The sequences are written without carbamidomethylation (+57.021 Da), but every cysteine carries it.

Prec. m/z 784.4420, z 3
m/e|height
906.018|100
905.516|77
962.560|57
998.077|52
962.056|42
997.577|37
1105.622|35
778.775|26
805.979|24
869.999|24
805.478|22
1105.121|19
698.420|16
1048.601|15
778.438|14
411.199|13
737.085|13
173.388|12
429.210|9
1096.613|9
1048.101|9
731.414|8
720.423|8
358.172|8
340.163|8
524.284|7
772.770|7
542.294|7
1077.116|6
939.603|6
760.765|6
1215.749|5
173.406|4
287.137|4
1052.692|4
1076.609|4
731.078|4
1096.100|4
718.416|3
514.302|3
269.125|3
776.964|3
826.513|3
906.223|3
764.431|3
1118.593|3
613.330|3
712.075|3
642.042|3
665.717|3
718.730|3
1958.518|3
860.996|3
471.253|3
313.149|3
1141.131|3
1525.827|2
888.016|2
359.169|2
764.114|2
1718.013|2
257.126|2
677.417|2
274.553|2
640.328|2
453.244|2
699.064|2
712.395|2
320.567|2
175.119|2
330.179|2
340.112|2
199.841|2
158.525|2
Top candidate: AAGGTAIAEGISHYILKPLIAER - 0.99
Formula: C106H175N29O31 | Calculated mass: 2350.3009 Da | Precursor mass error: +1.4 ppm | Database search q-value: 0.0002 | Source protein: Undecaprenyl-diphosphatase BcrC (bcrC, A0A0D8FUM3) | Organism: Ferrimicrobium acidiphilum
Fragment assignments: 175.119 y_1; 257.126 b_4; 287.137 y_2-NH3; 330.179 a_5; 340.163 b_5-H2O; 358.172 b_5; 411.199 b_6-H2O; 429.210 b_6; 471.253 y_4-NH3; 514.302 a_7; 524.284 b_7-H2O; 542.294 b_7; 613.330 b_8; 698.420 y_6; 720.423 y_12 2+; 737.085 y_21 3+; 760.765 y_22 3+; 776.964 y_13 2+; 778.438 prec-H2O 3+; 778.775 prec-NH3 3+; 805.478 y_14 2+; 805.979 y_14 2+ M+1; 826.513 y_7; 860.996 y_15-H2O 2+; 869.999 y_15 2+; 905.516 y_16 2+; 906.018 y_16 2+ M+1; 939.603 y_8; 962.056 y_17 2+; 962.560 y_17 2+ M+1; 997.577 y_18 2+; 998.077 y_18 2+ M+1; 1048.101 y_19 2+; 1048.601 y_19 2+ M+1; 1052.692 y_9; 1076.609 y_20 2+; 1077.116 y_20 2+ M+1; 1096.613 y_21-NH3 2+; 1105.121 y_21 2+; 1105.622 y_21 2+ M+1; 1215.749 y_10

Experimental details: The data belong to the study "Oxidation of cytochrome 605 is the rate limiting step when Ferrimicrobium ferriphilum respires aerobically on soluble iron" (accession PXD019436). The analysed material came from Ferrimicrobium acidiphilum DSM 19497. Sample details: run type: fraction series; strain: DSM 19497; material: cells; fraction: basic reverse phase fraction 06. The enzyme used for digestion was trypsin. Fragmentation by HCD; spectra measured on Orbitrap Fusion.